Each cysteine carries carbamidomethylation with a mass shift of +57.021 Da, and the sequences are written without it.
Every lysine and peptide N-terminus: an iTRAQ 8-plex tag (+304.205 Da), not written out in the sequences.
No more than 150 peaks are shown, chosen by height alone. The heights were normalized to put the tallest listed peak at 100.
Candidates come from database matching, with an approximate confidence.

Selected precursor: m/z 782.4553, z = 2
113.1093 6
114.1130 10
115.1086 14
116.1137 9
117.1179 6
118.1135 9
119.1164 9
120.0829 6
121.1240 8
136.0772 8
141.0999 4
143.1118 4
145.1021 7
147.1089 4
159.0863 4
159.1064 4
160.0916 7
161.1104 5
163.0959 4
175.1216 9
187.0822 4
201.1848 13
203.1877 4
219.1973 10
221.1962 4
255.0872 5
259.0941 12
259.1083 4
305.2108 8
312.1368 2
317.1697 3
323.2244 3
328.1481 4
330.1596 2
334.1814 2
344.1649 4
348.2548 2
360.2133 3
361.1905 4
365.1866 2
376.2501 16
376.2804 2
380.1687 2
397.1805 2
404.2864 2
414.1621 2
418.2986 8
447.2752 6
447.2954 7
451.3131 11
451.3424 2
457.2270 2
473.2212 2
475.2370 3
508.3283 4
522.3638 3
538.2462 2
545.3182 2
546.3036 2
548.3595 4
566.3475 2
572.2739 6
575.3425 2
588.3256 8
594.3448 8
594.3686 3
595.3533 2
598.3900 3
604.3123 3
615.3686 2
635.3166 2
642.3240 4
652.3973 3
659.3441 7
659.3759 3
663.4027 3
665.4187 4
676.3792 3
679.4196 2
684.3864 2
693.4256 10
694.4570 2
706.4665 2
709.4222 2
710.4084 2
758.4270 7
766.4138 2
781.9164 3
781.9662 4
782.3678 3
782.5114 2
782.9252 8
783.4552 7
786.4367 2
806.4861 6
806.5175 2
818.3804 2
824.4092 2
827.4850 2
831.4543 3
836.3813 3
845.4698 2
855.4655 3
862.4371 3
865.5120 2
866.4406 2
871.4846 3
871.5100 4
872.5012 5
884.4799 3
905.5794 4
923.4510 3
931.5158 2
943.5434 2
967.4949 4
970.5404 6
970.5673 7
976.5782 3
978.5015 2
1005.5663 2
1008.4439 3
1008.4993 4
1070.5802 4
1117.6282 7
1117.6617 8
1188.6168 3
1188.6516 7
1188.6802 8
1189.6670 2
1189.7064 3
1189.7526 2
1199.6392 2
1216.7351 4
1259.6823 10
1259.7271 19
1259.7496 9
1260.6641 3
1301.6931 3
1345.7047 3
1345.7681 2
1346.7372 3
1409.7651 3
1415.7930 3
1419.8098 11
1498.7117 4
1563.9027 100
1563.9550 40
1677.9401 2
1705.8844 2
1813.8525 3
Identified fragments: 175.1216 [y1 +R]; 361.1905 [y3 +GE]; 659.3441 [y7]; 758.4270 [y8 +V]; 871.5100 [y9 +L]; 970.5673 [y10 +V]; 1117.6282 [y11 +F]; 1188.6802 [y12 +A]; 376.2501 [b1 +A]; 447.2954 [b2 +A]; 594.3448 [b3 +F]; 693.4256 [b4 +V]; 806.5175 [b5 +L]; 905.5794 [b6 +V]; 642.3240 [y7-NH3]; 348.2548 [a1]; 305.2108 [tag ion]; 113.1093 [tag reporter]; 114.1130 [tag reporter]; 115.1086 [tag reporter]; 116.1137 [tag reporter]; 117.1179 [tag reporter]; 118.1135 [tag reporter]; 119.1164 [tag reporter]; 595.3533 [b3 13C]
Sequence: AAFVLVAGGLGER - secure, 99%
Modifications: only the fixed ones
Elemental formula: C64[13C]7H118N19[15N]O19
Theoretical neutral mass: 1562.9087 Da
Explained intensity: 22%

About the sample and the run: Species: Arachis hypogaea. The sample: run type: fraction series; material: shell; extract: high-pH reversed-phase peptide fraction; itraq channels: mixed treatment conditions. The peptides result from digestion with trypsin. Spectrometer: TripleTOF 5600.